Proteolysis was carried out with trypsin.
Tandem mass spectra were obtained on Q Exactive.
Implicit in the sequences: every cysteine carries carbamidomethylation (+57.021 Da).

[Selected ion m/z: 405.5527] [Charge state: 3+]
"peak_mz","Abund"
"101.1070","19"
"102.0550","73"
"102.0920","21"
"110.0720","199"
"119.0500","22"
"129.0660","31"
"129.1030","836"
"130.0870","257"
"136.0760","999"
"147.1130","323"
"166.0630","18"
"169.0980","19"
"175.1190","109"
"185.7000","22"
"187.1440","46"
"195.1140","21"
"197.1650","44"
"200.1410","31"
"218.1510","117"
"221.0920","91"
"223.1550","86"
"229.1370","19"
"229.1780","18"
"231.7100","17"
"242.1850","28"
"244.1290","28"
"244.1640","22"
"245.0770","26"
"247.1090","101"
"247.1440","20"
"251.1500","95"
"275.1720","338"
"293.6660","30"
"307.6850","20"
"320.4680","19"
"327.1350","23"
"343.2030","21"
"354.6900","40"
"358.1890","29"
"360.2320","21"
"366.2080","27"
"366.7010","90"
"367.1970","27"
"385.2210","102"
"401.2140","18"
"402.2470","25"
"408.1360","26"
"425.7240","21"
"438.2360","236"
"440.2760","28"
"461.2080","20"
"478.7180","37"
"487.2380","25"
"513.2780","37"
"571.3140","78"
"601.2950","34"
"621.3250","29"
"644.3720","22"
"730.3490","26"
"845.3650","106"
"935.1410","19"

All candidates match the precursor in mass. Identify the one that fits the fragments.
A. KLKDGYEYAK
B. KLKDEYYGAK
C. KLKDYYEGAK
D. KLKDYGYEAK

Chosen: B (KLKDEYYGAK).

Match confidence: almost certain, 99%
Matched peaks: 147.1130 is y1; 218.1510 is y2; 275.1720 is y3; 438.2360 is y4; 601.2950 is y5; 730.3490 is y6; 845.3650 is y7; 487.2380 is y8++; 242.1850 is b2; 307.6850 is b5++; 129.1030 is y1-H2O; 130.0870 is y1-NH3; 200.1410 is y2-H2O; 478.7180 is y8-NH3++; 101.1070 is a1; 129.0660 is internal GA; 221.0920 is internal YG; 244.1290 is internal KD; 245.0770 is internal DE; 327.1350 is internal YY; 102.0550 is imm(E); 136.0760 is imm(Y)